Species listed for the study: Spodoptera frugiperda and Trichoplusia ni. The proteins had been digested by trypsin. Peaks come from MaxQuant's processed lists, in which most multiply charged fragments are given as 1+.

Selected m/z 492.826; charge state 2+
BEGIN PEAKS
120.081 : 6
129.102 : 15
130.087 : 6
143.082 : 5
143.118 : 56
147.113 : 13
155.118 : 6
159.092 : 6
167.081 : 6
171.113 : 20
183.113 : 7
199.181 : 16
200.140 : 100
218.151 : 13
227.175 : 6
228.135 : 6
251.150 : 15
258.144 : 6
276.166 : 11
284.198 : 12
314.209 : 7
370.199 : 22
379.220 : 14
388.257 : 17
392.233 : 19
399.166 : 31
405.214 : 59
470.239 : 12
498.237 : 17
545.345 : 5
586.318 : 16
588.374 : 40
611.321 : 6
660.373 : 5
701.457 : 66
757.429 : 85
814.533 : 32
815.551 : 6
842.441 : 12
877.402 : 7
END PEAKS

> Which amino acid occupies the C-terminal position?
Residue: lysine (K).

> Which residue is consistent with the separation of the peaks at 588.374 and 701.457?
The observed gap, 113.083, agrees with the residue mass of leucine or isoleucine (L/I), 113.084.

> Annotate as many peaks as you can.
- 147.11: y1 +K
- 388.26: y3 +LQ
- 588.37: y5 +TV
- 701.46: y6 +L
- 814.53: y7 +I
- 171.11: b2 +GI
- 284.20: b3 +I
- 129.10: y1-H2O
- 130.09: y1-NH3
- 258.14: y2-NH3
- 143.12: a2
- 314.21: internal LTV

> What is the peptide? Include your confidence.
1) GIILTVLQK (near certain)

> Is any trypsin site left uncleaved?
Count: 0.

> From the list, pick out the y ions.
y1, y3, y5, y6 and y7.

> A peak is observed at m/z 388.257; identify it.
The annotation at m/z 388.257 is y3, which stands for the last 3 residues (LQK), charge 1+.